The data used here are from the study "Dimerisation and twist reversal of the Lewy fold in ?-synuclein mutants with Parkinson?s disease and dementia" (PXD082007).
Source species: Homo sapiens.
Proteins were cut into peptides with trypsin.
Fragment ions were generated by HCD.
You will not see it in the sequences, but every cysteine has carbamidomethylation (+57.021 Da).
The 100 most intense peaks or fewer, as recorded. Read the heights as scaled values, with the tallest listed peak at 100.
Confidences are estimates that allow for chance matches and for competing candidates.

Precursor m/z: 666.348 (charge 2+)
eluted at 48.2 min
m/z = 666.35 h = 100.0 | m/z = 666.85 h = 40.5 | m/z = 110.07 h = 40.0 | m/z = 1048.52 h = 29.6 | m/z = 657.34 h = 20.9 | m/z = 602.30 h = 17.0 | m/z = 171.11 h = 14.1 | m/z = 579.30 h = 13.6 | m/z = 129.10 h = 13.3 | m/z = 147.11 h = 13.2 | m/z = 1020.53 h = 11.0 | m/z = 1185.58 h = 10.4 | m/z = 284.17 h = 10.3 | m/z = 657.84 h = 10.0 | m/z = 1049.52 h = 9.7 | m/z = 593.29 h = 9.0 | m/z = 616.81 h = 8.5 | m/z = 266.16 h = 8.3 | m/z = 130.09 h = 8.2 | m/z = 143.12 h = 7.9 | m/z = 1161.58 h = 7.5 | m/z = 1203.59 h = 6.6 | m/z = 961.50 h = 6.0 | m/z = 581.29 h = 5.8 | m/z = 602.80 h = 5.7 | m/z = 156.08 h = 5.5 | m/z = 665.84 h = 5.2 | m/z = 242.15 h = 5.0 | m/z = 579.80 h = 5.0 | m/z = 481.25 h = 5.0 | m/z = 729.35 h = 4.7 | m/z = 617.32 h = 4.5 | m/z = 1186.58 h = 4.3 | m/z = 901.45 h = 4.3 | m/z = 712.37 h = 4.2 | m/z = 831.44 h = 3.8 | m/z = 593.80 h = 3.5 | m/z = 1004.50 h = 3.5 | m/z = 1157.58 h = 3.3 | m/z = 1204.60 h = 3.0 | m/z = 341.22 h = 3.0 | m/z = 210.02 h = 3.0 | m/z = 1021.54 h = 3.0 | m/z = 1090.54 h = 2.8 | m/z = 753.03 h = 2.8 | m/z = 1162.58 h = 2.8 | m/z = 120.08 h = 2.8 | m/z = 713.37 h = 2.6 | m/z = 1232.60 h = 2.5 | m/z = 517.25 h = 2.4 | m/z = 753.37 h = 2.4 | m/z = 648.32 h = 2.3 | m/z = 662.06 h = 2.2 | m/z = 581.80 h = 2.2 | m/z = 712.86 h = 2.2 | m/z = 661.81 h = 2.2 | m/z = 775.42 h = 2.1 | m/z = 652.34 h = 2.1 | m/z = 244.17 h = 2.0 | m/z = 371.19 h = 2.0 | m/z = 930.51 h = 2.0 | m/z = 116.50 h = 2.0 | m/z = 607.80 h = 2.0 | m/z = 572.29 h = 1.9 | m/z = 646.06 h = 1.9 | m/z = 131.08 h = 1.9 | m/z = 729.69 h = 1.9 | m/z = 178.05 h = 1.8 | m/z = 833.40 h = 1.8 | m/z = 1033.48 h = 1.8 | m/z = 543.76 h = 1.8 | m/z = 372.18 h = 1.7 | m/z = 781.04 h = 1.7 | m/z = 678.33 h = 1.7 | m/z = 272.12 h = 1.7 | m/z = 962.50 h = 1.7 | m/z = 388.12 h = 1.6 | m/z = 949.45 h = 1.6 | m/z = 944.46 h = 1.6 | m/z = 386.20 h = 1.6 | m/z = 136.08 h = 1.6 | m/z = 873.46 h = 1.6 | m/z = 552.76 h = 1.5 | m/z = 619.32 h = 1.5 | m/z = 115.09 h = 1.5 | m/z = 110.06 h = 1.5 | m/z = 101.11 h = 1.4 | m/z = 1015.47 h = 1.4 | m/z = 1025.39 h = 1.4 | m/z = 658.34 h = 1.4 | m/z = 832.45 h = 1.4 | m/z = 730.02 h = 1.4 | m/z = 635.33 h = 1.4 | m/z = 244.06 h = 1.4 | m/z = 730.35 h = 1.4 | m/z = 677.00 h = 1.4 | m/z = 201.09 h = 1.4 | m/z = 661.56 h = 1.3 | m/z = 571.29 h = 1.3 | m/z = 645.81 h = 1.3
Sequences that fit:
1. VAAEWRSTFHK [99%]
Modified residues: none; Elemental formula: C61H90N18O16; Calculated mass: 1330.6782 Da; Explained intensity: 73%; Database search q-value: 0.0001; Species: Homo sapiens
Identified fragments: 101.11 imm K, 110.07 imm H, 120.08 imm F, 129.10 y1-18, 130.09 y1-17, 143.12 a2, 147.11 y1, 171.11 b2, 201.09 AE internal, 242.15 b3, 266.16 y2-18, 272.12 AAE internal, 284.17 y2, 371.19 b4, 481.25 y7^2, 572.29 y9-18^2, 581.29 y9^2, 581.80 y9^2 iso1, 593.29 b10^2, 593.80 b10^2 iso1, 607.80 y10-18^2, 616.81 y10^2, 617.32 y10^2 iso1, 619.32 y5, 657.34 precursor-18^2, 657.84 precursor-18^2 iso1, 658.34 precursor-18^2 iso2, 666.35 precursor^2, 666.85 precursor^2 iso1, 775.42 y6, 873.46 a8, 901.45 b8, 961.50 y7, 1020.53 a9, 1021.54 a9 iso1, 1048.52 b9, 1049.52 b9 iso1, 1090.54 y8, 1157.58 a10, 1161.58 y9, 1162.58 y9 iso1, 1185.58 b10, 1186.58 b10 iso1